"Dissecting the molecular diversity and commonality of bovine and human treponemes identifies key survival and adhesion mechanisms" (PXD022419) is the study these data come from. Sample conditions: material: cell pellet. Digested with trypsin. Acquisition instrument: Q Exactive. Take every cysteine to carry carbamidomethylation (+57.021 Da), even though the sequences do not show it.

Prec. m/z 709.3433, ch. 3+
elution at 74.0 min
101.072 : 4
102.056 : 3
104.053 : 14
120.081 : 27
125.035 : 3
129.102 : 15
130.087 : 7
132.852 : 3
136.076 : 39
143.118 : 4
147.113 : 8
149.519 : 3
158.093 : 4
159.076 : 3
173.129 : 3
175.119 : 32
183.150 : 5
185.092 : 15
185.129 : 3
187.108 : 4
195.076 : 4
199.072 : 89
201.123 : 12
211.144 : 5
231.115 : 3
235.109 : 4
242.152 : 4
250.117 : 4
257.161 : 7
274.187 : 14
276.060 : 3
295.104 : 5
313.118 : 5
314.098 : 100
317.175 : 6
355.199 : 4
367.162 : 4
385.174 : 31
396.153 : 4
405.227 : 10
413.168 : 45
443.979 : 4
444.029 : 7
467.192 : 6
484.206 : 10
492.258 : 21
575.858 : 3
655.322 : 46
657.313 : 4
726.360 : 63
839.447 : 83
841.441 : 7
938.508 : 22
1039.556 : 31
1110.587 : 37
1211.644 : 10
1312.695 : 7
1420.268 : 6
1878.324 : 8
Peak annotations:
| m/z | ion |
|---|---|
| 175.12 | y1 +R |
| 274.19 | y2 +V |
| 405.23 | y3 +M |
| 492.26 | y4 +S |
| 655.32 | y5 +Y |
| 726.36 | y6 +A |
| 839.45 | y7 +L |
| 938.51 | y8 +V |
| 1039.56 | y9 +T |
| 1110.59 | y10 +A |
| 1211.64 | y11 +T |
| 1312.70 | y12 +T |
| 199.07 | b2 +TN[Ammonia-loss] |
| 314.10 | b3 +D |
| 413.17 | b4 +V |
| 484.21 | b5 +A |
| 158.09 | y1-NH3 |
| 257.16 | y2-NH3 |
| 385.17 | a4 |
| 159.08 | int. GT |
| 173.13 | int. TV-CO |
| 185.13 | int. LA |
| 201.12 | int. TV |
| 231.12 | int. MV |
| 235.11 | int. AY |
| 104.05 | imm M |
| 136.08 | imm Y |
Likeliest peptide: TN[Ammonia-loss]DVAGDGTTTATVLAYSMVR (likely, 75%); alternatively other (long shot, 25%)